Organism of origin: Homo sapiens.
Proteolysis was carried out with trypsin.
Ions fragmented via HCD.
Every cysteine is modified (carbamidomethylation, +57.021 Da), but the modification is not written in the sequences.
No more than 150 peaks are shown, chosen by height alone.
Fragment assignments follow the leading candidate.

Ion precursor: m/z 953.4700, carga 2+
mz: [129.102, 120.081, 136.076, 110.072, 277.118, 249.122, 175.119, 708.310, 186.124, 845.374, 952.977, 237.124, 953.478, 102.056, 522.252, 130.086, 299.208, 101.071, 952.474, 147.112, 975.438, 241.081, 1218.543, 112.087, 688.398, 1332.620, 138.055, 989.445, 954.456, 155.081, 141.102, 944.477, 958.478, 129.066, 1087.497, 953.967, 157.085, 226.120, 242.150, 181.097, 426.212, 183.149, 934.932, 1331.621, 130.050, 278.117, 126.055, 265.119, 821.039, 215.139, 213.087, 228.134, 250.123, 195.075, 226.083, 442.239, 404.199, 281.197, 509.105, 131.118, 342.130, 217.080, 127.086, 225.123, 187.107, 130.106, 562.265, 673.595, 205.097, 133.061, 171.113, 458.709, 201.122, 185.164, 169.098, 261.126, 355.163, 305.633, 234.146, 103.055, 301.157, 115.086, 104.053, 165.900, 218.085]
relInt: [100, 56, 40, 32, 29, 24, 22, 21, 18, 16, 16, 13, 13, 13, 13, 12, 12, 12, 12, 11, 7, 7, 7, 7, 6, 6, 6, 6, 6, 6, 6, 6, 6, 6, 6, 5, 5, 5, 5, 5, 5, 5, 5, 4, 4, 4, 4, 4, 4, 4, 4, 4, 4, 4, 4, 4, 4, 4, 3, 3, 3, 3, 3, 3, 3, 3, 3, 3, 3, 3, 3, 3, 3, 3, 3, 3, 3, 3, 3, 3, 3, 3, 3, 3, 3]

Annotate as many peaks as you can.
y1 +K 147.112; y6 522.252; y8 +GE 708.310; y9 +H 845.374; y11 +EL 1087.497; y12 +M 1218.543; y13 +L 1331.621; b2 +FE 277.118; b6 688.398; y1-H2O 129.102; y1-NH3 130.086; y2-H2O 186.124; y2-NH3 187.107; a2 249.122; p-H2O²⁺ 944.477; int. LGK 299.208; immonium E 102.056; immonium M 104.053; immonium H 110.072; immonium F 120.081; y1-H2O+i 130.106; a2+i 250.123; y13+i 1332.620

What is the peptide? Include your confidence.
FELGKLMELHGEGSSSGK
Chance of being right: 99%

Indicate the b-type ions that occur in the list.
b2 and b6.

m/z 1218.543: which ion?
m/z 1218.543 is assigned as y12, that is, the last 12 residues (MELHGEGSSSGK), charge 1+.

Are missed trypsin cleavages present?
Yes; the enzyme missed 1, after K5.